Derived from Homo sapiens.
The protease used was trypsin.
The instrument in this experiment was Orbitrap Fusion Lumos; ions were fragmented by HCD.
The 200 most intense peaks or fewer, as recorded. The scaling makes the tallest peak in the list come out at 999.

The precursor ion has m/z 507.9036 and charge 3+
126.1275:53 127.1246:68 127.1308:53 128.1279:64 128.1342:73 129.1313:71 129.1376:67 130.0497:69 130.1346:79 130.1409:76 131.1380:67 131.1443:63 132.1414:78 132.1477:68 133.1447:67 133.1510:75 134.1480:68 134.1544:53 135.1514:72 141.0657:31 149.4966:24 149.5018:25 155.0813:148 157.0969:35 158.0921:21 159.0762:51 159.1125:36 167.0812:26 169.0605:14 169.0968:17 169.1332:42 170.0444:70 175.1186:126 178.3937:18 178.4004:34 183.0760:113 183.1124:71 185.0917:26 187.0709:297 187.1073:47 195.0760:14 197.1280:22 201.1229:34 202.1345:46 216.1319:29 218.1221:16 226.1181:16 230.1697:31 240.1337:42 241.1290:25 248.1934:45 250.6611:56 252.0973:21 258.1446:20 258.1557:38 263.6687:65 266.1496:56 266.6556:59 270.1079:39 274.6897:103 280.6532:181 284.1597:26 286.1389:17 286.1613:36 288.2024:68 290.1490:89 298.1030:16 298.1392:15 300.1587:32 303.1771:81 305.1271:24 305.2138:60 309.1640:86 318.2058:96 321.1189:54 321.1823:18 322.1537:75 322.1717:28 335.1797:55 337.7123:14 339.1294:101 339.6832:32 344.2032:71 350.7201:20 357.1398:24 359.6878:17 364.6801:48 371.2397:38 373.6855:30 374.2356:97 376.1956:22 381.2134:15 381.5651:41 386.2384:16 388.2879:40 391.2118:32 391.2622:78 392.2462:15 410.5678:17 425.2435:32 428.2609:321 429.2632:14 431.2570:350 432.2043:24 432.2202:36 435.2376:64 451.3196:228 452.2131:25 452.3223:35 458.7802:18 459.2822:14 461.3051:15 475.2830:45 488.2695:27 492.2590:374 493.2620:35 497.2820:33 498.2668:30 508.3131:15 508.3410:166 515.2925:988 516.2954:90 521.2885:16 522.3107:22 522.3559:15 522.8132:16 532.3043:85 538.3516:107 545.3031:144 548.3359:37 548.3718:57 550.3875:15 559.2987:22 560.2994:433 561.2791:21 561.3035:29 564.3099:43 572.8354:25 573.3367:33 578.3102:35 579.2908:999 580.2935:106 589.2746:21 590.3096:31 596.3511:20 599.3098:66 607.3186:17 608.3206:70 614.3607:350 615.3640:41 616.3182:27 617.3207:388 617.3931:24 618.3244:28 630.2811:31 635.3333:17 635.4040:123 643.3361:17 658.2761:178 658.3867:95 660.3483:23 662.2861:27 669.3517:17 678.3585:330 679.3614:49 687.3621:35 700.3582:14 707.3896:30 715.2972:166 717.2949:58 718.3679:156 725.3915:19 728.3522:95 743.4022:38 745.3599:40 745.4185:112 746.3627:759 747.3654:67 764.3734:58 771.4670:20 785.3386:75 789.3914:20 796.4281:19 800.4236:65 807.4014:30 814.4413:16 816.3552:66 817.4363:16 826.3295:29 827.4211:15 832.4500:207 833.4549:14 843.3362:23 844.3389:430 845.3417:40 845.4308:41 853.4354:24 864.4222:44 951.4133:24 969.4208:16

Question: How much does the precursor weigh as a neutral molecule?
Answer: 1520.689 Da, from (m/z − 1.00728) × 3.

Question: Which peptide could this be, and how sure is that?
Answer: [+304.2071]-S[+79.9663]GEGEVSGLM[+15.9949]R (confident, 99%)

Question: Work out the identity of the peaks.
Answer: 126.1275: reporter ion; 127.1246: reporter ion; 127.1308: reporter ion; 128.1279: reporter ion; 128.1342: reporter ion; 129.1313: reporter ion; 129.1376: reporter ion; 130.1346: reporter ion; 130.1409: reporter ion; 131.1380: reporter ion; 131.1443: reporter ion; 132.1414: reporter ion; 132.1477: reporter ion; 133.1447: reporter ion; 133.1510: reporter ion; 134.1480: reporter ion; 134.1544: reporter ion; 135.1514: reporter ion; 158.0921: y1-NH3; 159.0762: internal GE-CO; 159.1125: internal VS-CO; 169.0605: internal GE-H2O; 169.0968: internal VS-H2O; 175.1186: y1; 187.0709: internal GE; 187.1073: internal VS; 218.1221: y3 2+; 240.1337: internal SGL-H2O; 258.1446: internal SGL; 258.1557: y2-CH4SO; 286.1389: internal GEV; 290.1490: y5 2+; 305.1271: y2-NH3; 305.2138: tag ion; 322.1537: y2; 339.6832: y6 2+; 371.2397: y3-CH4SO; 428.2609: y4-CH4SO; 429.2632: y4-CH4SO 13C; 431.2570: b2-H3PO4; 435.2376: y3; 492.2590: y4; 493.2620: y4 13C; 515.2925: y5-CH4SO; 516.2954: y5-CH4SO 13C; 560.2994: b3-H3PO4; 561.2791: y5-H2O; 561.3035: b3-H3PO4 13C; 579.2908: y5; 580.2935: y5 13C; 614.3607: y6-CH4SO; 615.3640: y6-CH4SO 13C; 617.3207: b4-H3PO4; 618.3244: b4-H3PO4 13C; 630.2811: a3; 658.2761: b3; 660.3483: y6-H2O; 678.3585: y6; 679.3614: y6 13C; 715.2972: b4; 743.4022: y7-CH4SO; 746.3627: b5-H3PO4; 747.3654: b5-H3PO4 13C; 789.3914: y7-H2O; 800.4236: y8-CH4SO; 807.4014: y7; 826.3295: b5-H2O; 844.3389: b5; 845.3417: b5 13C; 845.4308: b6-H3PO4; 864.4222: y8

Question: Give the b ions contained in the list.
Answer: b3, b4 and b5.

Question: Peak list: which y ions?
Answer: y1, y2, y3, y4, y5, y6, y7 and y8.

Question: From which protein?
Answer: Transcription intermediary factor 1-beta (TRIM28, Q13263), residues 473 to 483.